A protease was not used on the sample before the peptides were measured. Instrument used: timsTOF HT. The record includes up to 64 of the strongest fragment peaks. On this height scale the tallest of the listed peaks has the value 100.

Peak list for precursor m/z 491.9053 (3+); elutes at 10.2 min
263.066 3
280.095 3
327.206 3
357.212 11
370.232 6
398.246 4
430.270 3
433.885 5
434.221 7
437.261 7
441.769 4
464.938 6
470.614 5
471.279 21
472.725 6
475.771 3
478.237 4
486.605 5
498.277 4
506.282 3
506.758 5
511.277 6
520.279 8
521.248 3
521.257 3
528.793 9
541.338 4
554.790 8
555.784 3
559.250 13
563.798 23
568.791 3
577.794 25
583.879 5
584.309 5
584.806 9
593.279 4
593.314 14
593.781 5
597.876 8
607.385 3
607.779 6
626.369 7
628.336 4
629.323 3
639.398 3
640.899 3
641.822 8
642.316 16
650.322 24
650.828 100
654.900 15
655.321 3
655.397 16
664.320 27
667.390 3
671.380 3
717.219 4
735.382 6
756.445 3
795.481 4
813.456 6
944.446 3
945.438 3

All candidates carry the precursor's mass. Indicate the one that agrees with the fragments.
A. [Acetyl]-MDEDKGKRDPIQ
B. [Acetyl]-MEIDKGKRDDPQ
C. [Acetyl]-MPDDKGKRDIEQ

Select A ([Acetyl]-MDEDKGKRDPIQ). The counts of b and y ions that match are 10 for A, 2 for B and 2 for C.

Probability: 99%
Matched peaks:
- y3, 357.212
- y11+++, 434.221
- y8++, 471.279
- y9-NH3++, 520.279
- y9++, 528.793
- b9++, 559.250
- y10-H2O++, 584.309
- y10-NH3++, 584.806
- y10++, 593.314
- b10++, 607.779
- y5, 628.336
- y11-H2O++, 641.822
- y11-NH3++, 642.316
- y11++, 650.828
- b11++, 664.320
- y7, 813.456